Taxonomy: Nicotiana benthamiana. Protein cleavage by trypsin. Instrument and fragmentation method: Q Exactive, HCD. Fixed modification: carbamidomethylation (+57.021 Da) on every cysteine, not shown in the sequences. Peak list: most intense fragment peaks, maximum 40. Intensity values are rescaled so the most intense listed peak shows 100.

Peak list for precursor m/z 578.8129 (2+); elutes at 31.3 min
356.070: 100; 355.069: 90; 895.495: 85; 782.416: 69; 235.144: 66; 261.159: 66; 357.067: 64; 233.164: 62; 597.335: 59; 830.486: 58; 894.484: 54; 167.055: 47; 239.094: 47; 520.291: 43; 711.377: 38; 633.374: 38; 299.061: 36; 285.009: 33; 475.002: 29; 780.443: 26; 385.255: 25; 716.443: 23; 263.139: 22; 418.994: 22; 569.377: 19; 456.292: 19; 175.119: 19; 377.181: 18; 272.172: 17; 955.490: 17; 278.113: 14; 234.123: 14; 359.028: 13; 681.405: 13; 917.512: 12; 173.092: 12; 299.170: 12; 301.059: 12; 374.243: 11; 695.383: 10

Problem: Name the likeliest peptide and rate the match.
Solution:
* VYNFIVM(ox)VR, very high

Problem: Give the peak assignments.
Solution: 235.14 [a_2], 830.49 [y_7-CH4SO], 894.48 [y_7], 520.29 [y_4], 633.37 [y_5], 780.44 [y_6], 716.44 [y_6-CH4SO], 263.14 [b_2], 569.38 [y_5-CH4SO], 456.29 [y_4-CH4SO], 175.12 [y_1], 377.18 [b_3]
Another precursor seems to contribute: LFLANPDLPR, charge 2, m/z 578.33; its peaks: 261.16 [b_2], 272.17 [y_2], 374.24 [b_3], 385.26 [y_3], 597.34 [y_5], 711.38 [y_6], 782.42 [y_7], 895.50 [y_8]